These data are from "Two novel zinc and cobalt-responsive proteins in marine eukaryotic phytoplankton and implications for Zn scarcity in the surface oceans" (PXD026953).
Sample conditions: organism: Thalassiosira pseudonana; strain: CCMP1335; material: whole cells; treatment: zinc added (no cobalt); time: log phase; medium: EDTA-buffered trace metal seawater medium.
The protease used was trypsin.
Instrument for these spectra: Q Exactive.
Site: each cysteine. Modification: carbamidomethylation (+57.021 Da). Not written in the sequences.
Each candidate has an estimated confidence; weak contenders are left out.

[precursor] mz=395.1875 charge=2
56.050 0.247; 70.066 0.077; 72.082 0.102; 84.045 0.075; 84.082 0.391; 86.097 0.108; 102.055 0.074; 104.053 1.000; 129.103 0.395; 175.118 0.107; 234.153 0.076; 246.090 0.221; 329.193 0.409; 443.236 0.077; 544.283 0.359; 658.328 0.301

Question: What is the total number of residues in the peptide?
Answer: The peptide has 7 residues.

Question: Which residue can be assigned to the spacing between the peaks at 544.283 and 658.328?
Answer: Peak-to-peak difference 114.045; matches asparagine (N), residue mass 114.043.

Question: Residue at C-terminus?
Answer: R (arginine).

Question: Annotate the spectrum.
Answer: 175.12 [y1] | 329.19 [y3] | 443.24 [y4] | 544.28 [y5] | 658.33 [y6] | 246.09 [b2] | 70.07 [Imm-P] | 104.05 [Imm-M]

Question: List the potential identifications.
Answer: {"MNTNPGR": "99%"}

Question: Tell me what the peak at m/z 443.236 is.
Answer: That peak, m/z 443.236, is y4: the last 4 residues (NPGR), charge 1+.

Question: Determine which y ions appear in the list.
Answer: y1, y3, y4, y5 and y6.

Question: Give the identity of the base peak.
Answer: Identity of m/z 104.053: Imm-M - the immonium ion of methionine.

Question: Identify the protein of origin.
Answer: Uncharacterized protein (PHATRDRAFT_25375, B7FSS8, Phaeodactylum tricornutum), residues 62 to 68 (not unique: other genes encoding it, 1).